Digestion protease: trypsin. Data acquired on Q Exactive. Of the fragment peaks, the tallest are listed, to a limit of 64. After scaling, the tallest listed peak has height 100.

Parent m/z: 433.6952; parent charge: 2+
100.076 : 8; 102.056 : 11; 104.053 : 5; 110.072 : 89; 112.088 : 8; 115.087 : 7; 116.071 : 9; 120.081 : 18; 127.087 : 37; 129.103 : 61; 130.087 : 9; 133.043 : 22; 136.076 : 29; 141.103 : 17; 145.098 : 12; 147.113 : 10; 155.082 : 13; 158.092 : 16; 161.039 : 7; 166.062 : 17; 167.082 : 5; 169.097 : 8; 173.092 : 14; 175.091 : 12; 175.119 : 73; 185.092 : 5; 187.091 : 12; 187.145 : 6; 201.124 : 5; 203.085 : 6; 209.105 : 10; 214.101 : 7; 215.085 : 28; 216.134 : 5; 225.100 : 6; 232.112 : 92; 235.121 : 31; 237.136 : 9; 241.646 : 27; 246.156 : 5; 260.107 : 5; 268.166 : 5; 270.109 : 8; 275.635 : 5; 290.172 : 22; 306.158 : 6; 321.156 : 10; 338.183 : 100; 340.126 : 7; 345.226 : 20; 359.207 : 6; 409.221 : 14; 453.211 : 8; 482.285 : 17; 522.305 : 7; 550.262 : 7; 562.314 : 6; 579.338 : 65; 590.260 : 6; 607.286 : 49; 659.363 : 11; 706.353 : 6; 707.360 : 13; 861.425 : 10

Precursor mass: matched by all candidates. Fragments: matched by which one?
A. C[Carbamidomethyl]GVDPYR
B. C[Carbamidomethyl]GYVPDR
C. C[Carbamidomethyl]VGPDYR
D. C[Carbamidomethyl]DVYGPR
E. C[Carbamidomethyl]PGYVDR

The peptide is C[Carbamidomethyl]VGPDYR (C).

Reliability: 0.99
Fragment ions: 112.088 Imm-R-NH3 | 133.043 a1 | 136.076 Imm-Y | 158.092 y1-NH3 | 175.119 y1 | 232.112 a2 | 260.107 b2 | 270.109 int. GPD | 275.635 y4(2+) | 321.156 y2-NH3 | 338.183 y2 | 453.211 y3 | 550.262 y4 | 590.260 y5-NH3 | 607.286 y5 | 706.353 y6